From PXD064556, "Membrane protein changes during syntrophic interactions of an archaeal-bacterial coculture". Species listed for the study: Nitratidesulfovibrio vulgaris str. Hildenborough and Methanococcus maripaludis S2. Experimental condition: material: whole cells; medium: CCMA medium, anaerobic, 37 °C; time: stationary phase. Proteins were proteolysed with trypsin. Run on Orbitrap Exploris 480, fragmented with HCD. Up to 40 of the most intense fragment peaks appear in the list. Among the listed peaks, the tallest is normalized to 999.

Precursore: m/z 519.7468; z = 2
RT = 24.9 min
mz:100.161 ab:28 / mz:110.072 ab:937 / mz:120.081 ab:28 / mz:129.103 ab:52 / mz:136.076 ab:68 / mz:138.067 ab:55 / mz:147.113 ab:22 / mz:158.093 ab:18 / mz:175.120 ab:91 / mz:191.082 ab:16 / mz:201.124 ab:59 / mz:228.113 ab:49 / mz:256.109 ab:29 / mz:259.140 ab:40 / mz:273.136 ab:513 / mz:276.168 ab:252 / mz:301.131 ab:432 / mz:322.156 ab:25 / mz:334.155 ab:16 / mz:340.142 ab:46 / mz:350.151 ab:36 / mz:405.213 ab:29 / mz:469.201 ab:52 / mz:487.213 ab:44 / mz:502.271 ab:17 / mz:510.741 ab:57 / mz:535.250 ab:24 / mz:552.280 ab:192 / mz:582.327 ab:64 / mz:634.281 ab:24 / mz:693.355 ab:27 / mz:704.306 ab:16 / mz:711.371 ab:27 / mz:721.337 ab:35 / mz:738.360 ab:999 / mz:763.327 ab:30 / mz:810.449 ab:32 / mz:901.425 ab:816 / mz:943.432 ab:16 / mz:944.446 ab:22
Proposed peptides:
1. HYWFETR 99%
Calculated mass: 1037.4719 Da
Precursor mass error: +6.9 ppm
Cleavages seen: 6 of 6
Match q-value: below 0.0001
Protein match: Amino acid ABC transporter, periplasmic amino acid-binding protein (DVU_0675, Q72EA3)
Neutral mass: 1037.479 Da
Residues the ladder does not order: none
Annotation:
- 110.072: immonium H
- 120.081: immonium F
- 136.076: immonium Y
- 158.093: y1-NH3
- 175.120: y1
- 259.140: y2-NH3
- 273.136: a2
- 276.168: y2
- 301.131: b2
- 322.156: int YW-CO
- 334.155: int WF
- 350.151: int YW
- 405.213: y3
- 469.201: b3-H2O
- 487.213: b3
- 510.741: p-H2O++
- 535.250: y4-NH3
- 552.280: y4
- 634.281: b4
- 721.337: y5-NH3
- 738.360: y5
- 763.327: b5
- 901.425: y6